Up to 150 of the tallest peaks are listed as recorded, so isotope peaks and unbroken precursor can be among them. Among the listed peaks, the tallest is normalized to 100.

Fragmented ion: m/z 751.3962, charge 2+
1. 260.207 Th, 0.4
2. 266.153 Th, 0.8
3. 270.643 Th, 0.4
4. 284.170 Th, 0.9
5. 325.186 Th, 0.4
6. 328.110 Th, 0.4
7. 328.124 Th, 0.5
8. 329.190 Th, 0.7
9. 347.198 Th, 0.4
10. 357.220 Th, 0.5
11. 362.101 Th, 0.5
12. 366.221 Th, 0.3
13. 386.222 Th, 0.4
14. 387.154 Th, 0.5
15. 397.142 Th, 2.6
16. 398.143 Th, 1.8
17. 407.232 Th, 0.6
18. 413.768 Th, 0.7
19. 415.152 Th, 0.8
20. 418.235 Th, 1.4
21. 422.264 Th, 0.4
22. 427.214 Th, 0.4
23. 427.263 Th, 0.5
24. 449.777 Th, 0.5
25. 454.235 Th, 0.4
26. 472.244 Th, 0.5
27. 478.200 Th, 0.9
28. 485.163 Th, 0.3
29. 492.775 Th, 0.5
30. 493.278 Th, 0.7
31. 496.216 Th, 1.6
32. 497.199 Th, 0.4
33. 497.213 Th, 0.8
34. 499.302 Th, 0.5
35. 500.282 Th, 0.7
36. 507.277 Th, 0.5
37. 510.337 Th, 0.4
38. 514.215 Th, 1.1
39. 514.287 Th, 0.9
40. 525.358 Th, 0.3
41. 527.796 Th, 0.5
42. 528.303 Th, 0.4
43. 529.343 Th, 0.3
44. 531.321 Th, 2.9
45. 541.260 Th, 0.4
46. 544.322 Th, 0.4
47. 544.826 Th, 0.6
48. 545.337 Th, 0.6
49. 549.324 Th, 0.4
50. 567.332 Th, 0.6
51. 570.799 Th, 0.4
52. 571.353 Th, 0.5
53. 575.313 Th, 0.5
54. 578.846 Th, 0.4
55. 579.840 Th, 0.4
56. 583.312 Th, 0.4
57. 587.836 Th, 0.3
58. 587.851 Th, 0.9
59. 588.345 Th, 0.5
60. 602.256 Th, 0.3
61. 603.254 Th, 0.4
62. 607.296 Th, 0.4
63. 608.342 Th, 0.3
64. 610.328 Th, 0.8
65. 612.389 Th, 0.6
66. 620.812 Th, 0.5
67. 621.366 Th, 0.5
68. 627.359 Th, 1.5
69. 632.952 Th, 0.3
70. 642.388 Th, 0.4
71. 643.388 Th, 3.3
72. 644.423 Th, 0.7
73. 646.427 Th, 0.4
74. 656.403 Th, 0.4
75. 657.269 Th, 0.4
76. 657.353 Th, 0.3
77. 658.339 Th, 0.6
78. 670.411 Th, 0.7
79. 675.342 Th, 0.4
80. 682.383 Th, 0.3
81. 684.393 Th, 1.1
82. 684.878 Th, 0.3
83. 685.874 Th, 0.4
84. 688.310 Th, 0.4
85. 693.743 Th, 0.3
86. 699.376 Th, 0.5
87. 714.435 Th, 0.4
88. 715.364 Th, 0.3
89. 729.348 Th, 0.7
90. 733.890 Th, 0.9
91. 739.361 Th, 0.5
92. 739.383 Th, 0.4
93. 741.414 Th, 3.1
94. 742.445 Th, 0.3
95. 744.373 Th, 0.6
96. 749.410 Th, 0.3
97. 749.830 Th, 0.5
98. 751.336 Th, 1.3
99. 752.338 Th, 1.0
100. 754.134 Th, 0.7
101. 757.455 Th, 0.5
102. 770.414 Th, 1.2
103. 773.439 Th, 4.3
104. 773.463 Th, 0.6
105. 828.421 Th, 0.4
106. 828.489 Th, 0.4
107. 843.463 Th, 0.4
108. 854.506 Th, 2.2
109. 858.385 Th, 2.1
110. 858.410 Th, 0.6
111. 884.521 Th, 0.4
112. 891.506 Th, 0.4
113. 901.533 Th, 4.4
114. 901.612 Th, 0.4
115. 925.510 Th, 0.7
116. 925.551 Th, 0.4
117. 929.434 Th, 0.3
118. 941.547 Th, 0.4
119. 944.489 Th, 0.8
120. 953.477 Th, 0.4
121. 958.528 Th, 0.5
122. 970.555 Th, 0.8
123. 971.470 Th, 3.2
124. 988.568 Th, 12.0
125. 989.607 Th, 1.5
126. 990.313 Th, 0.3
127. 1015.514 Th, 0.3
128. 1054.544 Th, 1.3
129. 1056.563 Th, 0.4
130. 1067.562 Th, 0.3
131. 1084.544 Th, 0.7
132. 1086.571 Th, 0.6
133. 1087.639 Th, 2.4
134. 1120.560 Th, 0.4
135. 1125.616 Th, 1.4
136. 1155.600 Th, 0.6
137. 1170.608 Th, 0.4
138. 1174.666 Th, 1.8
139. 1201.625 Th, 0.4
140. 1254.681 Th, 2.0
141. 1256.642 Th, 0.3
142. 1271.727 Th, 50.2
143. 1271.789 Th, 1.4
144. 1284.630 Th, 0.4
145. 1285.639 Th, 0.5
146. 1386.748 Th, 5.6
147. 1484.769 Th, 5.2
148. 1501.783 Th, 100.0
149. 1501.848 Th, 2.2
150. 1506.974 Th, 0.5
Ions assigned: 347.198 -> y3 +EAK, 418.235 -> y4 +A, 531.321 -> y5 +L, 773.439 -> y7 +EI, 901.533 -> y8 +K, 988.568 -> y9 +S, 1087.639 -> y10 +V, 544.322 -> y10(2+), 1174.666 -> y11 +S, 587.836 -> y11(2+), 1271.727 -> y12 +P, 1386.748 -> y13 +D, 328.110 -> b3 +DDP, 415.152 -> b4 +S, 514.215 -> b5 +V, 729.348 -> b7 +SK, 858.385 -> b8 +E, 971.470 -> b9 +I, 1084.544 -> b10 +L, 1155.600 -> b11 +A, 1284.630 -> b12 +E, 514.287 -> y5-NH3, 884.521 -> y8-NH3, 970.555 -> y9-H2O, 1254.681 -> y12-NH3, 627.359 -> y12-H2O(2+), 684.878 -> y13-H2O(2+), 397.142 -> b4-H2O, 387.154 -> a4, 1056.563 -> a10, 1256.642 -> a12, 1501.783 -> precursor, 1285.639 -> b12 isotope
Likeliest peptide: DDPSVSKEILAEAK
Estimated probability: 99%
Modified residues: none | Monoisotopic mass: 1500.7672 Da | Precursor error: +7.1 ppm | Share of listed intensity explained: 72% | Backbone bonds with an ion: 12 of 13 | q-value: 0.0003 | Source protein: Immunoglobulin G-binding protein A (spa, P38507) | Species: Staphylococcus aureus | Neutral mass: 1500.778 Da | Order not shown by the fragments: A13-K14

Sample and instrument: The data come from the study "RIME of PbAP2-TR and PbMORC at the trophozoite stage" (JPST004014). The sample was sourced from Plasmodium berghei. Rapid immunoprecipitation mass spectrometry of endogenous proteins (RIME): formaldehyde-crosslinked chromatin from trophozoite-stage parasites immunoprecipitated with anti-GFP antibody, followed by LC-MS/MS. Sample conditions: material: parasites from infected mouse whole blood; time: 12 h post infection (trophozoite stage); extract: anti-GFP chromatin immunoprecipitation (RIME). Cleaved with trypsin.